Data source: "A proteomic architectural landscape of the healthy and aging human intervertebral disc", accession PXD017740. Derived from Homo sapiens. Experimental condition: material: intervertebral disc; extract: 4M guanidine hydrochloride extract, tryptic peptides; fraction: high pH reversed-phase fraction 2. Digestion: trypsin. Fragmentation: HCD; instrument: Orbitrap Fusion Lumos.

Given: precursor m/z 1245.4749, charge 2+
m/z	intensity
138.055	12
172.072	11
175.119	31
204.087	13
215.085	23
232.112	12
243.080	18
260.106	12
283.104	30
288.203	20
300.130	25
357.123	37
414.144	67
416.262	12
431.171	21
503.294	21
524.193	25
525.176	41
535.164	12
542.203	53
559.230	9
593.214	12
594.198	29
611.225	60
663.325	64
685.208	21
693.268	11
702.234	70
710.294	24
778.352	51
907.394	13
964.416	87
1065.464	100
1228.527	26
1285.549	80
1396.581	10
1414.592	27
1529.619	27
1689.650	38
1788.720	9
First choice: C[Pyro-carbamidomethyl]VNGQC[Carbamidomethyl]VC[Carbamidomethyl]DEGYTGEDC[Carbamidomethyl]SQLR
Match confidence: likely
Competing matches: n/a
Precursor neutral mass: 2488.935 Da
Labelled peaks: y1+ 175.119 | y2+ 288.203 | y3+ 416.262 | y4+ 503.294 | y5+ 663.325 | y6+ 778.352 | y7+ 907.394 | y8+ 964.416 | y9+ 1065.464 | y10+ 1228.527 | y11+ 1285.549 | y12+ 1414.592 | y13+ 1529.619 | y14+ 1689.650 | y15+ 1788.720 | b2+ 243.080 | b3+ 357.123 | b4+ 414.144 | b5+ 542.203 | b6+ 702.234 | y12-H2O+ 1396.581 | b5-H2O+ 524.193 | b5-NH3+ 525.176 | b6-NH3+ 685.208 | a2+ 215.085 | internal NG 172.072 | internal C[Carbamidomethyl]V-CO 232.112 | internal C[Carbamidomethyl]V 260.106 | internal NGQ 300.130 | internal C[Carbamidomethyl]VC[Carbamidomethyl]D 535.164